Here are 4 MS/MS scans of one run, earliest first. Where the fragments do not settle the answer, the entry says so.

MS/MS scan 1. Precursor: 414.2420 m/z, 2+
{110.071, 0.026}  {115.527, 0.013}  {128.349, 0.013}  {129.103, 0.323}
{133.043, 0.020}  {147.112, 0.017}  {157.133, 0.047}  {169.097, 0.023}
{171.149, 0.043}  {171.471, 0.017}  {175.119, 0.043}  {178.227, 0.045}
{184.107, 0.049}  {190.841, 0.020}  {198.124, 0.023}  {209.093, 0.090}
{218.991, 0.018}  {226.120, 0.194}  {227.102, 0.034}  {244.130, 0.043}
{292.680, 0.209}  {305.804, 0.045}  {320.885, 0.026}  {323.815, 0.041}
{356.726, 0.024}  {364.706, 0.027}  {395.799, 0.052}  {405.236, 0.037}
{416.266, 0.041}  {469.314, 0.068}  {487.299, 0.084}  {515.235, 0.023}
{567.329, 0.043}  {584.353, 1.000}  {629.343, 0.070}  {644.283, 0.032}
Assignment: DKPAQIR (strong)
Formula: C35H62N12O11 | Calculated monoisotopic mass: 826.4661 Da
Peaks accounted for: 169.10 PA internal, 175.12 y1, 226.12 b2-H2O, 227.10 b2-NH3, 244.13 b2, 292.68 y5^2, 356.73 y6^2, 405.24 prec-H2O^2, 416.27 y3, 487.30 y4, 567.33 y5-NH3, 584.35 y5

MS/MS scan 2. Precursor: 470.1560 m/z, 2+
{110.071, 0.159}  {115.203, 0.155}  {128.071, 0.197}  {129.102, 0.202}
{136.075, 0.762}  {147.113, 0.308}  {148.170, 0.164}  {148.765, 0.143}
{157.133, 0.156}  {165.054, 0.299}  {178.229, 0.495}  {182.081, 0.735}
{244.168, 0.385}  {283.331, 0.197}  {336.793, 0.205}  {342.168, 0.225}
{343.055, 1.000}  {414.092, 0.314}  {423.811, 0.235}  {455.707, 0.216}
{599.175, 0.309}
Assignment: no confident match

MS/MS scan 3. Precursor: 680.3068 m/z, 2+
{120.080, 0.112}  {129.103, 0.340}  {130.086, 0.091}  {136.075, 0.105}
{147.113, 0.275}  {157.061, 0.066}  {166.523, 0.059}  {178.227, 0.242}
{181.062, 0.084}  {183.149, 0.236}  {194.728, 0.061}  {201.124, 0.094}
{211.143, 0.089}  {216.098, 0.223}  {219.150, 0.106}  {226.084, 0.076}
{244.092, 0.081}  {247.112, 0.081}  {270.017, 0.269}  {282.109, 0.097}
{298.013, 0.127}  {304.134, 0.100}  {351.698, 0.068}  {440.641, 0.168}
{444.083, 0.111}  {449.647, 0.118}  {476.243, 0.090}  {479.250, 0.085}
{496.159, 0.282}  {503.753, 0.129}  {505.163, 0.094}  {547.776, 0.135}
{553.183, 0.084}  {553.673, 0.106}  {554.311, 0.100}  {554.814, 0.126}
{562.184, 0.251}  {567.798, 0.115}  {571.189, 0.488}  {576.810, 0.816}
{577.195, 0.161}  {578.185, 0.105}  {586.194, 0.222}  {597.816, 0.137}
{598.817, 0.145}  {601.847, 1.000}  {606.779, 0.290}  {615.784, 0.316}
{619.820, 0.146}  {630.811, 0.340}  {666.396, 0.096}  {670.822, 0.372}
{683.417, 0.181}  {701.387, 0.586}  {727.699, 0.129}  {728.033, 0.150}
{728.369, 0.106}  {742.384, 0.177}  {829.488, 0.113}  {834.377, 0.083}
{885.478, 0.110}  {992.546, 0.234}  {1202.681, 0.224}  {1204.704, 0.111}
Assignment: not identified

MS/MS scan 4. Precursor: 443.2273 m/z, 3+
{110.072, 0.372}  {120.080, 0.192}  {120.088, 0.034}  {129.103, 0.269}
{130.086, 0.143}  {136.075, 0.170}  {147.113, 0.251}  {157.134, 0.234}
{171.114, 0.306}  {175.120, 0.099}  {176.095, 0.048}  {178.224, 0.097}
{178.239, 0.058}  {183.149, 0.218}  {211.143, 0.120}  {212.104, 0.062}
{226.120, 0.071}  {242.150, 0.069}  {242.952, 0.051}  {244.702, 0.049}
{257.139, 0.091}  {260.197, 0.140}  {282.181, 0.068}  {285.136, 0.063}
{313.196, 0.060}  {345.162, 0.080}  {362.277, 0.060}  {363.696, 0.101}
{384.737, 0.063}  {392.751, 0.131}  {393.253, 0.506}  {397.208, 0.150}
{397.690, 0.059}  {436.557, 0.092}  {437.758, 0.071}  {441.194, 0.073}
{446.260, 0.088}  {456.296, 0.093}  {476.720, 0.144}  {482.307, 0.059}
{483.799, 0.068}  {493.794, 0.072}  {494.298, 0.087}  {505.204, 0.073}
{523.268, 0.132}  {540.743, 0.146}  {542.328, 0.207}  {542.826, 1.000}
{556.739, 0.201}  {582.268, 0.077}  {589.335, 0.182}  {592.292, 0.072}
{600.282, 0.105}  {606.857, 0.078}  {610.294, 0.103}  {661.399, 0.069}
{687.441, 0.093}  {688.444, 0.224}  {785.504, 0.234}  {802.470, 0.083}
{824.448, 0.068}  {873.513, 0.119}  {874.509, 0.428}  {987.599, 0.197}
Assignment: unknown

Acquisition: Source organism: Mus musculus. Recorded for this sample: strain: MIN6; material: small extracellular vesicles from beta cells; treatment: pro-inflammatory cytokines. The proteins underwent trypsin digestion. Spectra were recorded on Orbitrap Fusion Lumos using HCD fragmentation.